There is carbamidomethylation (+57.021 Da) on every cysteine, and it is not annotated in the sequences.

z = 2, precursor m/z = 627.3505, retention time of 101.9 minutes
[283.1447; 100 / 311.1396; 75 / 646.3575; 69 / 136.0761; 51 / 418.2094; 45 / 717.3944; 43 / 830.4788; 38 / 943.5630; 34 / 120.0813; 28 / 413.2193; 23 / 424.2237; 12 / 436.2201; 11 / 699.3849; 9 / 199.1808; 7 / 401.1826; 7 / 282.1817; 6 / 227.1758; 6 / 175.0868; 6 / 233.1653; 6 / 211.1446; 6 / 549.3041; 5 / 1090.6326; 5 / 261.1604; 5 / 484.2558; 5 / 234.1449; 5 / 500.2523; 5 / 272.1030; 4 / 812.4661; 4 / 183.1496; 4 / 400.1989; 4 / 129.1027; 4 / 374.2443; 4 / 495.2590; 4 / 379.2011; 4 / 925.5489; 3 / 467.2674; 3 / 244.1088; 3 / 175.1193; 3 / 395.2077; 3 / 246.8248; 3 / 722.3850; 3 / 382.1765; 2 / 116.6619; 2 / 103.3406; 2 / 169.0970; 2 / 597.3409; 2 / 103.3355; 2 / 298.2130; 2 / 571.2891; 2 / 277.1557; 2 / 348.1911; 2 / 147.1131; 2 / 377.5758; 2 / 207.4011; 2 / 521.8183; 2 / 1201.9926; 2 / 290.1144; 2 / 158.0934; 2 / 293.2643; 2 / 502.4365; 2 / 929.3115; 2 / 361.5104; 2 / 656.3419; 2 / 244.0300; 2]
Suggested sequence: YFILAPLW[Oxidation]SK
Confidence: probable, 90%
PTMs: oxidation on W8
Monoisotopic mass: 1252.6856 Da
Bond coverage: 9 of 9
From protein: Mucin-4 (MUC4, A0A2B4RR96)
Position in protein: 2193-2202
Neutral mass: 1252.686 Da
Stretches of unproven order: none
Assignments:
147.1131: y1 +K
234.1449: y2 +S
436.2201: y3 +W[Oxidation]
549.3041: y4 +L
646.3575: y5 +P
717.3944: y6 +A
830.4788: y7 +L
943.5630: y8 +I
1090.6326: y9 +F
311.1396: b2 +YF
424.2237: b3 +I
129.1027: y1-H2O
418.2094: y3-H2O
699.3849: y6-H2O
812.4661: y7-H2O
925.5489: y8-H2O
283.1447: a2
169.0970: int. AP
183.1496: int. PL-CO
199.1808: int. IL-CO
211.1446: int. PL
227.1758: int. IL
233.1653: int. FI-CO
261.1604: int. FI
272.1030: int. W[Oxidation]S-H2O
282.1817: int. LAP
290.1144: int. W[Oxidation]S
298.2130: int. ILA
374.2443: int. FIL
413.2193: int. PLW[Oxidation]
484.2558: int. APLW[Oxidation]
500.2523: int. PLW[Oxidation]S
120.0813: imm. F
136.0761: imm. Y

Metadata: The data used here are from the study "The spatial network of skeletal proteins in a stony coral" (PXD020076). This one is from Stylophora pistillata. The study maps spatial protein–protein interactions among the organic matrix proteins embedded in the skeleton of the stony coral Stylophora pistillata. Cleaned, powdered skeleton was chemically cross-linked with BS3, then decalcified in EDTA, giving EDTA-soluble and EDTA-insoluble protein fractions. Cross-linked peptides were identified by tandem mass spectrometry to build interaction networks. The sample: material: skeleton (cleaned skeletal powder); treatment: BS3 cross-linking; extract: EDTA-soluble skeletal organic matrix. Protein cleavage by trypsin. What were the spectra measured on? Q Exactive HF.